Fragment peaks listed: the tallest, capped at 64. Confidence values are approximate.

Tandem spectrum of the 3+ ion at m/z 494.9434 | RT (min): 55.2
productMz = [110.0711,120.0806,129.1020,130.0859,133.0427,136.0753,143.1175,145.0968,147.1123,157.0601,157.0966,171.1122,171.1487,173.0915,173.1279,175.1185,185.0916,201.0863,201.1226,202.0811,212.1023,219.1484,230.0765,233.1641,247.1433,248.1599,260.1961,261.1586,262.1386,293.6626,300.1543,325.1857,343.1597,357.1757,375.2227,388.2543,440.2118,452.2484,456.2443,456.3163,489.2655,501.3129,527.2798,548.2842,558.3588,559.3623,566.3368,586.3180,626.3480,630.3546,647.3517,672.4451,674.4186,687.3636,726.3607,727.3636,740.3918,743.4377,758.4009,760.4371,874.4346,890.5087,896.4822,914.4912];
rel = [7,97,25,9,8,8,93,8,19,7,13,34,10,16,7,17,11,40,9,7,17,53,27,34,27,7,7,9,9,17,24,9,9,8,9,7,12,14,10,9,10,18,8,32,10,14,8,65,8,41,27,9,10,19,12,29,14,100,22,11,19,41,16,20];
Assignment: GIAEVVGVATPNIDK (very strong)
Mods: none
Theoretical neutral mass: 1481.8090 Da
Precursor mass error: -0.4 ppm
Intensity explained: 34%
Backbone bonds with an ion: 10 of 14
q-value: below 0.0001
Precursor neutral mass: 1481.808 Da
Ions assigned: 147.1123 = y1; 262.1386 = y2; 375.2227 = y3; 489.2655 = y4; 586.3180 = y5; 293.6626 = y5²⁺; 687.3636 = y6; 758.4009 = y7; 914.4912 = y9; 171.1122 = b2; 626.3480 = b7; 129.1020 = y1-H2O; 130.0859 = y1-NH3; 740.3918 = y7-H2O; 896.4822 = y9-H2O; 452.2484 = b5-H2O; 143.1175 = a2; 300.1543 = internal-AEV; 325.1857 = internal-PNI; 440.2118 = internal-PNID
Probable second peptide in the scan: DNLVEMLR (2+), giving 175.1185 = y1; 230.0765 = b2; 343.1597 = b3; 548.2842 = y4; 647.3517 = y5; 760.4371 = y6

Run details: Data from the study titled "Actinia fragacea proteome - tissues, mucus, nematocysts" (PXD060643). Organism(s): Actinia fragacea. Conditions of this sample: material: nematocysts; extract: SDT buffer protein extract, trypsin digest. Digestion of the proteins employed trypsin. Mass spectrometer: Q Exactive HF.